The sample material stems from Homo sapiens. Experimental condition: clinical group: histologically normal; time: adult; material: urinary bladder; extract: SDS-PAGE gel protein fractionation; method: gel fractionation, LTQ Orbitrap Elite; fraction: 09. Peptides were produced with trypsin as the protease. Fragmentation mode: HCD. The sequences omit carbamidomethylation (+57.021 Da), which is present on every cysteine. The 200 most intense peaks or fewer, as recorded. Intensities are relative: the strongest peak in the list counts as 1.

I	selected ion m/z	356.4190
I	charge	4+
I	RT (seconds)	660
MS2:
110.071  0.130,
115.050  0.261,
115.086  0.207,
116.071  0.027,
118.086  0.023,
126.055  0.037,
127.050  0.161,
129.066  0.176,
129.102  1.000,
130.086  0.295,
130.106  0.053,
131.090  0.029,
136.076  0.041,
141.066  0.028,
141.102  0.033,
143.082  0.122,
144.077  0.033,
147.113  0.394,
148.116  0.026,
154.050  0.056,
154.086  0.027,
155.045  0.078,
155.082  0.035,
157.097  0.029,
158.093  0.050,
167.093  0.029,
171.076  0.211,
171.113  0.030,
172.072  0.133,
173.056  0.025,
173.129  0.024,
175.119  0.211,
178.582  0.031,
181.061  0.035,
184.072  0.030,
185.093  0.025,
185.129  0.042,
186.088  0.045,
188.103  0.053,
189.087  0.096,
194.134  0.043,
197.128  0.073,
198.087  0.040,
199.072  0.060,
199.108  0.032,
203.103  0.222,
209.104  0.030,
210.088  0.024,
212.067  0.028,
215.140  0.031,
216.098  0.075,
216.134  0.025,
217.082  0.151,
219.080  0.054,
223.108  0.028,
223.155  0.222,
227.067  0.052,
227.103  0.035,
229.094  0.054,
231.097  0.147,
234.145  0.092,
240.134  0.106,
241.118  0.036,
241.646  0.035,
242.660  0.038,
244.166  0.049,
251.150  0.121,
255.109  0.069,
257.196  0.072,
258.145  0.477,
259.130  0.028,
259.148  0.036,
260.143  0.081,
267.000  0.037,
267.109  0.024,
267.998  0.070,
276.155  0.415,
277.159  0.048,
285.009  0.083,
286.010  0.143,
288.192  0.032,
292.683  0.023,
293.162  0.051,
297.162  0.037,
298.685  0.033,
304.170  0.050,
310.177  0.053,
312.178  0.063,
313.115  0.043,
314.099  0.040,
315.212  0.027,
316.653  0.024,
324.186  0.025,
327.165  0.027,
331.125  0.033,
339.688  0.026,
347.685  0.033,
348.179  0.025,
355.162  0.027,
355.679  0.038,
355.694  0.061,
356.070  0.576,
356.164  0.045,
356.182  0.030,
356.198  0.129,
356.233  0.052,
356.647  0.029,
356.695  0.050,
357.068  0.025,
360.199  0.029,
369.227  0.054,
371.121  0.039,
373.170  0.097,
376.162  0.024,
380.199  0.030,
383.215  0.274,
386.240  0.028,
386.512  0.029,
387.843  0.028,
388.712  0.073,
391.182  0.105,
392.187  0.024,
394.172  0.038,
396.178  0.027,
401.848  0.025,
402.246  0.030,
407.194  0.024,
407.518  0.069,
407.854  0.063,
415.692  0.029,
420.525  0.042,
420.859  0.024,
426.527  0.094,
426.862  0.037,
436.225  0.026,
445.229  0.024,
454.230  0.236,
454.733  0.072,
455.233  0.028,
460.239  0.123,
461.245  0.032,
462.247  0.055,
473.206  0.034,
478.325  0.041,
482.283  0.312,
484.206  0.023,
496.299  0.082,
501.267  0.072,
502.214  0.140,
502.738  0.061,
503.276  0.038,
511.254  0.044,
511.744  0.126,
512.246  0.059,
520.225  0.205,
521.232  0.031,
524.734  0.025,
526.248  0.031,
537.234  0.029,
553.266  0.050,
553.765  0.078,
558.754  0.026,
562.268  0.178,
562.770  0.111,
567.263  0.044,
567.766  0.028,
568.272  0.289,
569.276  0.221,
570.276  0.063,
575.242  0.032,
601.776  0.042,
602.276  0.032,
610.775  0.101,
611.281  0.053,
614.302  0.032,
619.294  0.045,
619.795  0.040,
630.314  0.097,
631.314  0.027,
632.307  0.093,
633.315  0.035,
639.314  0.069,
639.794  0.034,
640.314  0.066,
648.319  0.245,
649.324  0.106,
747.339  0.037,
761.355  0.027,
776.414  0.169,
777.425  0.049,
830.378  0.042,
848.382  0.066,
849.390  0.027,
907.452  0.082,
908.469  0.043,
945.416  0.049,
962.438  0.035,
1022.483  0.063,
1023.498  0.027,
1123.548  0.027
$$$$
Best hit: AGGNTDMKKEDEK (almost certain, 99%)
Modified residues: none; Calculated monoisotopic mass: 1421.6457 Da; Precursor error: +0.9 ppm; Matched intensity: 38%; From protein: Leiomodin-1 (LMOD1, P29536); Location: 242-254; Measured neutral mass: 1421.647 Da
Marked peaks:
* 129.102 = y1-18
* 258.145 = y2-18
* 276.155 = y2
* 147.113 = y1
* 130.086 = y1-17
* 648.319 = y5
* 454.230 = y7^2+
* 520.225 = y4
* 562.268 = y9^2+
* 129.066 = b2
* 776.414 = y6
* 502.214 = y4-18
* 511.744 = y8^2+
* 562.770 = y9^2+ isotope
* 649.324 = y5 isotope
* 391.182 = y3
* 610.775 = y10-17^2+
* 373.170 = y3-18
* 630.314 = y5-18
* 907.452 = y7
* 388.712 = y6^2+
* 454.733 = y7^2+ isotope
* 501.267 = int(KKED)
* 1022.483 = y8
* 502.738 = y8-18^2+
* 512.246 = y8^2+ isotope
* 229.094 = int(GGN)
* 130.106 = y1-18 isotope
* 611.281 = y10-17^2+ isotope
* 158.093 = a3
* 553.266 = y9-18^2+
* 277.159 = y2 isotope
* 619.294 = y10^2+
* 186.088 = b3
* 313.115 = int(NTD-18)
* 619.795 = y10^2+ isotope
* 259.148 = y2-18 isotope
* 331.125 = int(NTD)
* 521.232 = y4 isotope
* 380.199 = y6-17^2+
* 131.090 = y1-17 isotope
* 455.233 = y7^2+ 2nd isotope
* 386.240 = int(KKE)
* 259.130 = y2-17
* 631.314 = y5-18 isotope
* 148.116 = y1 isotope
* 445.229 = y7-18^2+
* 392.187 = y3 isotope